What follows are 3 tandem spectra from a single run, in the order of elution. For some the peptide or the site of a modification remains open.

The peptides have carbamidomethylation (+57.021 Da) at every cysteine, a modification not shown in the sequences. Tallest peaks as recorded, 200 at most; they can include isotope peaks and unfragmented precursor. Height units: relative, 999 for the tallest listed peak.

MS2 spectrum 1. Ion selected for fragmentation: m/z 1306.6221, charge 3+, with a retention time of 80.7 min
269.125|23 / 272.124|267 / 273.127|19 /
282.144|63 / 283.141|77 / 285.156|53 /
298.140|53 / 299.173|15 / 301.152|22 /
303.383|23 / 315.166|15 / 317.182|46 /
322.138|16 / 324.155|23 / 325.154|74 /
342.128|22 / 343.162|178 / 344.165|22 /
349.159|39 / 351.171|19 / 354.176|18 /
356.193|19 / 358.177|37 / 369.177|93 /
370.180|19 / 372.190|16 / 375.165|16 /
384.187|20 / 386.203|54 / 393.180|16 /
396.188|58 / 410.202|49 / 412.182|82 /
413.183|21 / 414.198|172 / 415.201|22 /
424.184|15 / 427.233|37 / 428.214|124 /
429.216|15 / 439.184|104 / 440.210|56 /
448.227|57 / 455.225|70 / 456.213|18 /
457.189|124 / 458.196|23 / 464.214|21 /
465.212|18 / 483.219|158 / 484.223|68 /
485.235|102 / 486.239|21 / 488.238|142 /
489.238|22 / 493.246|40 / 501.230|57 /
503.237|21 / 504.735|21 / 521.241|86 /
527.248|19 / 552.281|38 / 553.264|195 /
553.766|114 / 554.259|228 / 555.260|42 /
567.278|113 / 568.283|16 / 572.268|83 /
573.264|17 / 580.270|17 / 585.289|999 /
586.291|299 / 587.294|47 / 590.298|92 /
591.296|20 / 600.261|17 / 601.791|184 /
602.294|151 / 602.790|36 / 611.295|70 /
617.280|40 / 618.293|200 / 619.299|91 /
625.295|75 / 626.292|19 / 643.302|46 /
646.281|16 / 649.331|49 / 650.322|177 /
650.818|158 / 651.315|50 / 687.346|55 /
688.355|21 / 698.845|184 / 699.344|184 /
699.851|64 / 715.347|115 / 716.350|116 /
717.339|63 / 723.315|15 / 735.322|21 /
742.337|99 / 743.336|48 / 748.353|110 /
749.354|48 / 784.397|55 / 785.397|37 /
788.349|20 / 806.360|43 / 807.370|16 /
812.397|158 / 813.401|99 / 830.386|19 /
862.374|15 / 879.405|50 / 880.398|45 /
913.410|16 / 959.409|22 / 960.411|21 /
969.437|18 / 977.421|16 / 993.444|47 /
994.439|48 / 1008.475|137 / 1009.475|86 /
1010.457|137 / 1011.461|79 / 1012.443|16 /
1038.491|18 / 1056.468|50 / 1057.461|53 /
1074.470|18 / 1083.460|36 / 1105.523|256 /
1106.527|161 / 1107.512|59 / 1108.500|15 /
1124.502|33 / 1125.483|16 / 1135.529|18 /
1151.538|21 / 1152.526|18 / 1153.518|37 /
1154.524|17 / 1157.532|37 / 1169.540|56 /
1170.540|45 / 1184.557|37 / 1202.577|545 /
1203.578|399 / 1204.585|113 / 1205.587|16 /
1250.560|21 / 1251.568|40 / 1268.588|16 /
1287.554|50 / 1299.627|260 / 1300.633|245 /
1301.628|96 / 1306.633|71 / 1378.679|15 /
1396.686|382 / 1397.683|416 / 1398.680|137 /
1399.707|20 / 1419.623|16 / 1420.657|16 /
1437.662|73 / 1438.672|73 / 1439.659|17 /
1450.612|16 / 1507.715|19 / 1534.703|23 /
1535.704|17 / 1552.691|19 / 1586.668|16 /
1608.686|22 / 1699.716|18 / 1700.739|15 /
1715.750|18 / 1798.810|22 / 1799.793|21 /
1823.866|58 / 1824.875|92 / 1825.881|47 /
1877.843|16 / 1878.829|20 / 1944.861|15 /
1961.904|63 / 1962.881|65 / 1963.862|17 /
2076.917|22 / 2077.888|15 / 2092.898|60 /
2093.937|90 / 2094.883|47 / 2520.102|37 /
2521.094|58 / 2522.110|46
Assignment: AAEAAASAYYNPGNPHNVYMPTTQPPPPPYYPPEDK via the M+2 peak (85%) / AAEAAASAYYNPGNPHNVYMPTTQ[+0.9840]PPPPPYYPPEDK via the M+1 peak (5%)
A deamidated peptide is hard to tell from a heavier isotope of the unmodified one.
Modifications: none
Molecular formula: C179H251N43O55S
Calculated monoisotopic mass: 3914.7886 Da
Protein match: GRAM domain-containing protein (WBP2NL, A0ABI8AF01)
Identified fragments (top candidate): 488.238 (y4), 585.289 (y5), 748.353 (y6), 456.213 (y7(2+)), 1008.475 (y8), 504.735 (y8(2+)), 1105.523 (y9), 553.264 (y9(2+)), 1202.577 (y10), 601.791 (y10(2+)), 1299.627 (y11), 650.322 (y11(2+)), 1396.686 (y12), 698.845 (y12(2+)), 1823.866 (y16), 272.124 (b3), 343.162 (b4), 414.198 (b5), 485.235 (b6), 572.268 (b7), 643.302 (b8), 806.360 (b9), 969.437 (b10), 1083.460 (b11), 1699.716 (b17), 1798.810 (b18), 1961.904 (b19), 2092.898 (b20), 2520.102 (b24), 567.278 (y5-H2O), 1184.557 (y10-H2O), 1378.679 (y12-H2O), 1507.715 (y13-NH3), 1157.532 (y20-NH3(2+)), 1878.829 (y34-NH3(2+)), 325.154 (b4-H2O), 396.188 (b5-H2O), 554.259 (b7-H2O), 625.295 (b8-H2O), 788.349 (b9-H2O), 1944.861 (b19-NH3), 1251.568 (b24-H2O(2+)), 315.166 (a4), 386.203 (a5), 269.125 (NPG internal), 301.152 (AAAS internal), 322.138 (SAY internal), 324.155 (PPE internal), 342.128 (PED internal), 349.159 (NPH internal), 358.177 (PPY internal), 375.165 (YNP internal), 393.180 (ASAY internal), 424.184 (PYY internal), 428.214 (PTTQ internal), 439.184 (PPED internal), 503.237 (PGNPH internal), 521.241 (PPYY internal), 552.281 (PPPPY internal), 611.295 (PHNVY internal), 617.280 (PGNPHN internal), 618.293 (PPPYY internal), 649.331 (PPPPPY internal), 715.347 (PPPPYY internal), 742.337 (PHNVYM internal), 273.127 (b3+i), 344.165 (b4+i), 415.201 (b5+i), 429.216 (PTTQ internal+i), 486.239 (b6+i), 489.238 (y4+i), 553.766 (y9(2+)+i), 555.260 (b7-H2O+i), 568.283 (y5-H2O+i), 586.291 (y5+i), 587.294 (y5+2i), 602.294 (y10(2+)+i), 619.299 (PPPYY internal+i), 626.292 (b8-H2O+i), 650.818 (y11(2+)+i), 651.315 (y11(2+)+2i), 699.344 (y12(2+)+i), 699.851 (y12(2+)+2i), 716.350 (PPPPYY internal+i), 743.336 (PHNVYM internal+i), 749.354 (y6+i), 807.370 (b9+i), 1009.475 (y8+i), 1106.527 (y9+i), 1203.578 (y10+i), 1204.585 (y10+2i), 1205.587 (y10+3i), 1300.633 (y11+i), 1301.628 (y11+2i), 1397.683 (y12+i), 1398.680 (y12+2i), 1824.875 (y16+i), 1825.881 (y16+2i), 2521.094 (b24+i), 2522.110 (b24+2i)

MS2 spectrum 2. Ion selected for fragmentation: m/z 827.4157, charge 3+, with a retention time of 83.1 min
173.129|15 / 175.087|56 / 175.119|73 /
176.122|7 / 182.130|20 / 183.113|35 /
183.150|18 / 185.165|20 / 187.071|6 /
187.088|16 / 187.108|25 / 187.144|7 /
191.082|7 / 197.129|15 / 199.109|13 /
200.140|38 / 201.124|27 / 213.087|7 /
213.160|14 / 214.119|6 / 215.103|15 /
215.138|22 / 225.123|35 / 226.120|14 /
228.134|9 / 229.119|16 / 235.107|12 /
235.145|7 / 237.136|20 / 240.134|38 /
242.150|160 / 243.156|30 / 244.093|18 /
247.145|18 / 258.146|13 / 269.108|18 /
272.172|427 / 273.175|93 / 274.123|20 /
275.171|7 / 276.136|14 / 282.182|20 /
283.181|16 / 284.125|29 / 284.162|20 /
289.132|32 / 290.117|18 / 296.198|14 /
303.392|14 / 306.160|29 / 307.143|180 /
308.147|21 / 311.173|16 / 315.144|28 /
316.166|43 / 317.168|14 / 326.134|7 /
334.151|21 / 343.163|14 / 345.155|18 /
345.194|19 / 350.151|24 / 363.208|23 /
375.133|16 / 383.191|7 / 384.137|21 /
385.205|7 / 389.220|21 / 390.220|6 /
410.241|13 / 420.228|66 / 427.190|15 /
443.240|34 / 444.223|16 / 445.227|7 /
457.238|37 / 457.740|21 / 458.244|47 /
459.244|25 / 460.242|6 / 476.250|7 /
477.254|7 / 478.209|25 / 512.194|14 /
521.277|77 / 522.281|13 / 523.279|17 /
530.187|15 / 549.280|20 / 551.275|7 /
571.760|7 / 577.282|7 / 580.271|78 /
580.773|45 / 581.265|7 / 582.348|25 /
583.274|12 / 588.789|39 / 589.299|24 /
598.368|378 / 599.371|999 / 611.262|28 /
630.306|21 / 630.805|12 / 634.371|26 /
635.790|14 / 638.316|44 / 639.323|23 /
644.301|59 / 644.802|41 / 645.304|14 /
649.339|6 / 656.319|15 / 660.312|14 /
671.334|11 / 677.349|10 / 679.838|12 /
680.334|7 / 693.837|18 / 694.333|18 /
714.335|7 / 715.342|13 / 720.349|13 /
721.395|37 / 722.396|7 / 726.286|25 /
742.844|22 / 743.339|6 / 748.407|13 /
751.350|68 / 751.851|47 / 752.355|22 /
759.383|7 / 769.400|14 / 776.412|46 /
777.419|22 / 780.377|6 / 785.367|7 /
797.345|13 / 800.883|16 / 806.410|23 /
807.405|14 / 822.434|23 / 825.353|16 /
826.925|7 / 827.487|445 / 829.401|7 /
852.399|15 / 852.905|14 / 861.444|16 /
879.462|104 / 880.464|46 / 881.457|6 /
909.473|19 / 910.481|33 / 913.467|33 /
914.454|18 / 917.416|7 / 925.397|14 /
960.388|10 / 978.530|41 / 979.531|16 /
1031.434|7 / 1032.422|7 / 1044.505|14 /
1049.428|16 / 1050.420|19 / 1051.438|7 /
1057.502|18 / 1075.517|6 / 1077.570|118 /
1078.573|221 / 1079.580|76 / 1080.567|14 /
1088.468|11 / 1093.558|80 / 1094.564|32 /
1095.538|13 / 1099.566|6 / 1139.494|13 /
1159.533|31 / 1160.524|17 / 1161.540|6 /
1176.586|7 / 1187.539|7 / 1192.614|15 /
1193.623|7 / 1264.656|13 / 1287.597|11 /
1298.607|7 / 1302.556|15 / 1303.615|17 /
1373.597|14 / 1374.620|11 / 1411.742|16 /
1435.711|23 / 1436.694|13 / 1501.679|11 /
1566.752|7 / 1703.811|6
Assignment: KAYWQVHMDQVDVGTSLTLCK via the M+1 peak (99%)
Modifications: only the fixed ones
Molecular formula: C109H171N29O33S2
Calculated monoisotopic mass: 2478.2036 Da
Identified fragments: 307.143 (y2), 420.228 (y3), 521.277 (y4), 634.371 (y5), 721.395 (y6), 822.434 (y7), 879.462 (y8), 978.530 (y9), 1093.558 (y10), 1192.614 (y11), 1435.711 (y13), 1566.752 (y14), 1703.811 (y15), 852.399 (y15(2+)), 200.140 (b2), 363.208 (b3), 549.280 (b4), 677.349 (b5), 776.412 (b6), 913.467 (b7), 457.238 (b7(2+)), 1044.505 (b8), 1159.533 (b9), 580.271 (b9(2+)), 1287.597 (b10), 644.301 (b10(2+)), 693.837 (b11(2+)), 1501.679 (b12), 751.350 (b12(2+)), 800.883 (b13(2+)), 829.401 (b14(2+)), 289.132 (y2-H2O), 290.117 (y2-NH3), 861.444 (y8-H2O), 182.130 (b2-H2O), 183.113 (b2-NH3), 345.194 (b3-H2O), 660.312 (b5-NH3), 759.383 (b6-NH3), 571.760 (b9-NH3(2+)), 635.790 (b10-NH3(2+)), 742.844 (b12-NH3(2+)), 240.134 (VGT-H2O internal), 258.146 (VGT internal), 343.163 (DQV internal), 375.133 (MDQ internal), 384.137 (HMD internal), 478.209 (YWQ internal), 512.194 (HMDQ internal), 551.275 (WQVH internal), 577.282 (YWQV internal), 308.147 (y2+i), 457.740 (b7(2+)+i), 522.281 (y4+i), 580.773 (b9(2+)+i), 644.802 (b10(2+)+i), 645.304 (b10(2+)+2i), 694.333 (b11(2+)+i), 722.396 (y6+i), 743.339 (b12-NH3(2+)+i), 751.851 (b12(2+)+i), 752.355 (b12(2+)+2i), 777.419 (b6+i), 852.905 (y15(2+)+i), 880.464 (y8+i), 979.531 (y9+i), 1094.564 (y10+i), 1193.623 (y11+i)

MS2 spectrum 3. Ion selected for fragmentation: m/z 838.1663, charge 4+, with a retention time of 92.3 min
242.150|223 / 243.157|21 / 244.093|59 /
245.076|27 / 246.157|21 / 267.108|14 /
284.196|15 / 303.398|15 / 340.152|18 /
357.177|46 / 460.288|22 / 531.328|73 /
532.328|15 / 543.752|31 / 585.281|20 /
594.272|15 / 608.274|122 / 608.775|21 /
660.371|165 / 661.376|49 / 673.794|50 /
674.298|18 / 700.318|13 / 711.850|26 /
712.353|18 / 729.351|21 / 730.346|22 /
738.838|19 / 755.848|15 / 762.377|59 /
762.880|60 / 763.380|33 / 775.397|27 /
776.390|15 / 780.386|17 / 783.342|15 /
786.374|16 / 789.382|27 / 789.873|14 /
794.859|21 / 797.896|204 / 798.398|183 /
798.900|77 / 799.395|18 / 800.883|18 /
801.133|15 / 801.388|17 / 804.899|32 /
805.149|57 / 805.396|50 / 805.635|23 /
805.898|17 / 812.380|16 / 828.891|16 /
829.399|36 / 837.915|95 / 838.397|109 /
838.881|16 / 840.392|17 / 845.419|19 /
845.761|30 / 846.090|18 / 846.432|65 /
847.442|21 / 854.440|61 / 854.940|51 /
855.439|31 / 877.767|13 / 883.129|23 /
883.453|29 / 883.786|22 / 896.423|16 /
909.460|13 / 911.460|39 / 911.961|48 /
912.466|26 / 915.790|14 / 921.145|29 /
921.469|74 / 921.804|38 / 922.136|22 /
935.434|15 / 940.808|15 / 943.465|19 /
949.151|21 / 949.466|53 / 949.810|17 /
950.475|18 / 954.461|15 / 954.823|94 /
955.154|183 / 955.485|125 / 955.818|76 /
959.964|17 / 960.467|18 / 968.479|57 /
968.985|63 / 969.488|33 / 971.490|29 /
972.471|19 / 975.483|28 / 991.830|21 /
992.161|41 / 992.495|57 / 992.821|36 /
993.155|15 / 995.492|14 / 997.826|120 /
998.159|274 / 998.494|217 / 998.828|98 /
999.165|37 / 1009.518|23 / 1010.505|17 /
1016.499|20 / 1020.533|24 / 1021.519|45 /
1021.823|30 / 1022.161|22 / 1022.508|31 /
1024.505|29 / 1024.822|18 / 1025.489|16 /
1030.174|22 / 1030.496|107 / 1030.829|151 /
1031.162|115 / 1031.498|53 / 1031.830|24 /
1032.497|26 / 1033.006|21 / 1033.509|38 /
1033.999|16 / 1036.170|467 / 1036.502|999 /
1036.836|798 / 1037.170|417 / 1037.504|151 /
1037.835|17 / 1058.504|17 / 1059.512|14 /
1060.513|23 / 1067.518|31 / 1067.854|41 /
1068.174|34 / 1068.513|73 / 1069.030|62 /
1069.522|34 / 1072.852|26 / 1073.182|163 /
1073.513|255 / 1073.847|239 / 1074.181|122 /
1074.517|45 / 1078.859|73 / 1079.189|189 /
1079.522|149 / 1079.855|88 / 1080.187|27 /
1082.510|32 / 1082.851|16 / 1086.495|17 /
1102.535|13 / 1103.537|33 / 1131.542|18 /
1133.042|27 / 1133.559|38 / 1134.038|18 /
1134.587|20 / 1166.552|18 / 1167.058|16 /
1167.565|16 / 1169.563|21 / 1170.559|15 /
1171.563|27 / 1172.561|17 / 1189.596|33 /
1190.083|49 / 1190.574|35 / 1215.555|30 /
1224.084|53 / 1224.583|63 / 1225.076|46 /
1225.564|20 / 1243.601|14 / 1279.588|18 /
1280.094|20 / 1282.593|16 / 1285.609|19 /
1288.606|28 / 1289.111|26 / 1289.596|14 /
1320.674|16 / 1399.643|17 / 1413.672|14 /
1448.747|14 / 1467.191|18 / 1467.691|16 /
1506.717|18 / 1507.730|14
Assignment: LQDETN[+0.9840]LRLEAENNLATYRQEADEATLAR via the M+1 peak (55%) / LQDETNLRLEAENNLATYRQEADEATLAR via the M+2 peak (30%)
A deamidated peptide is hard to tell from a heavier isotope of the unmodified one.
Protein match: Glial fibrillary acidic protein (GFAP, A0ABI7WV05)
Identified fragments (top candidate): 246.157 (y2), 460.288 (y4), 531.328 (y5), 660.371 (y6), 775.397 (y7), 846.432 (y8), 975.483 (y9), 1103.537 (y10), 711.850 (y12(2+)), 762.377 (y13(2+)), 797.896 (y14(2+)), 854.440 (y15(2+)), 911.460 (y16(2+)), 968.479 (y17(2+)), 1068.513 (y19(2+)), 1133.042 (y20(2+)), 1189.596 (y21(2+)), 845.419 (y22(3+)), 883.129 (y23(3+)), 921.469 (y24(3+)), 955.154 (y25(3+)), 998.159 (y26(3+)), 1036.502 (y27(3+)), 1079.189 (y28(3+)), 242.150 (b2), 357.177 (b3), 971.490 (b8), 1413.672 (b12), 829.399 (y8-NH3), 1086.495 (y10-NH3), 543.752 (y10-NH3(2+)), 1506.717 (y13-NH3), 789.382 (y14-NH3(2+)), 959.964 (y17-NH3(2+)), 340.152 (b3-NH3), 954.461 (b8-NH3), 755.848 (b13-NH3(2+)), 812.380 (b14-H2O(2+)), 1243.601 (b21-NH3(2+)), 837.915 (parent(4+)), 244.093 (QD internal), 245.076 (DE internal), 532.328 (y5+i), 661.376 (y6+i), 712.353 (y12(2+)+i), 762.880 (y13(2+)+i), 763.380 (y13(2+)+2i), 798.398 (y14(2+)+i), 798.900 (y14(2+)+2i), 799.395 (y14(2+)+3i), 845.761 (y22(3+)+i), 846.090 (y22(3+)+2i), 847.442 (y8+i), 854.940 (y15(2+)+i), 855.439 (y15(2+)+2i), 911.961 (y16(2+)+i), 912.466 (y16(2+)+2i), 921.804 (y24(3+)+i), 922.136 (y24(3+)+2i), 955.485 (y25(3+)+i), 955.818 (y25(3+)+2i), 960.467 (y17-NH3(2+)+i), 968.985 (y17(2+)+i), 969.488 (y17(2+)+2i), 998.494 (y26(3+)+i), 998.828 (y26(3+)+2i), 999.165 (y26(3+)+3i), 1036.836 (y27(3+)+i), 1037.170 (y27(3+)+2i), 1037.504 (y27(3+)+3i), 1079.522 (y28(3+)+i), 1079.855 (y28(3+)+2i), 1080.187 (y28(3+)+3i), 1507.730 (y13-NH3+i)

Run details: Organism of origin: Felis catus. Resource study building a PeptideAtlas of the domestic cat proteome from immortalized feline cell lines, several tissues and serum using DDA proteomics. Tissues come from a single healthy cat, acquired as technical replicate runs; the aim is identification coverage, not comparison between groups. Experimental condition: material: brain tissue; health: healthy. The proteins underwent trypsin digestion. Mass spectrometer: Q Exactive HF. Fragmentation method: HCD.